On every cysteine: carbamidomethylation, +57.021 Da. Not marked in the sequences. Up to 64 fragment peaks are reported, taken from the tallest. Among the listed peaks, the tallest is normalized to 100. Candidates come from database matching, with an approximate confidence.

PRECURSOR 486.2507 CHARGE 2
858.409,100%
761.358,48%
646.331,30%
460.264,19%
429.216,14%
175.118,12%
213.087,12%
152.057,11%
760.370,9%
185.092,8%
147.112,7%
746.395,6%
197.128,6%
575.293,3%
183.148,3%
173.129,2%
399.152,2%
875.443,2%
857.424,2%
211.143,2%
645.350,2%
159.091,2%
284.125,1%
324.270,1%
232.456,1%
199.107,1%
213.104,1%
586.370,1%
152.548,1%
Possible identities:
1. IPDAN(deam)WVR [0.99]
Calculated monoisotopic mass: 970.4872 Da
Error: -0.4 ppm
Explained intensity: 78%
Backbone bonds with an ion: 6 of 7
From protein: AMPK1_CBM domain-containing protein (CELE_F46H5.7, H2L049)
Taxon: Caenorhabditis elegans
Precursor neutral mass: 970.487 Da
Order taken from the database: W6-V7
Annotated peaks:
159.09,W immonium
175.12,y1
183.15,a2
185.09,internal-PD-CO
211.14,b2
213.09,internal-PD
284.13,internal-PDA
399.15,internal-PDAN(deam)
460.26,y3
575.29,y4
646.33,y5
761.36,y6
858.41,y7

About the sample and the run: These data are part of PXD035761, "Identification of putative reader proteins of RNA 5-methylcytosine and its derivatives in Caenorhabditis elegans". Species of origin: Caenorhabditis elegans. Digestion was done with trypsin. Analysis was carried out on Q Exactive. Fragment m/z values are singly charged equivalents where a charge could be assigned, and as recorded otherwise.